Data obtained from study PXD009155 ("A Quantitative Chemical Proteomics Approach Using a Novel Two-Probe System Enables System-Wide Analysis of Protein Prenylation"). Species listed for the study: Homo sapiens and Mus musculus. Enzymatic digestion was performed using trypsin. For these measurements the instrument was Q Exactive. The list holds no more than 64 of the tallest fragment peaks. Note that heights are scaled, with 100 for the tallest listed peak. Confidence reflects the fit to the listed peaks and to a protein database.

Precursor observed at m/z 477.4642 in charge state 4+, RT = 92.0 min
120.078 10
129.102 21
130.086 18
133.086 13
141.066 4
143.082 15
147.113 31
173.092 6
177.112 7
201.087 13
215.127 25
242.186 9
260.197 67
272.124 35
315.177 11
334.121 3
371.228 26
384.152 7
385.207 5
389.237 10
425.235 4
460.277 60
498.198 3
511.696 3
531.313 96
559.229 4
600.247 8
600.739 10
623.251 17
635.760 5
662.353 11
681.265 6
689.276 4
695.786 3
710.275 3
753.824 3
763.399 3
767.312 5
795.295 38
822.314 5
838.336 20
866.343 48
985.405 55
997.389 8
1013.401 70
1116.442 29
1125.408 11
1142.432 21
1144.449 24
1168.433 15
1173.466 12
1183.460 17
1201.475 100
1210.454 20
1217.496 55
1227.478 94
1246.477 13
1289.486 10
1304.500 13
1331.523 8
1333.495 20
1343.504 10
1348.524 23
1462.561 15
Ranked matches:
- NATNVEQAFMTMAAEIK, carrying a calcium ion in place of two protons (+37.947 Da) at an undetermined site (90%)
Precursor neutral mass: 1905.828 Da
Fragment assignments:
129.102,y1-18
130.086,y1-17
143.082,int(AA)
147.113,y1
173.092,int(AT)
201.087,int(AE)
242.186,y2-18
260.197,y2
272.124,int(AAE)
371.228,y3-18
384.152,b4-17
385.207,int(AAEI)
389.237,y3
460.277,y4
531.313,y5
662.353,y6
695.786,y12-17^2
763.399,y7
795.295,b7
985.405,a9
1013.401,b9
1116.442,a10
1144.449,b10
1227.478,b11-18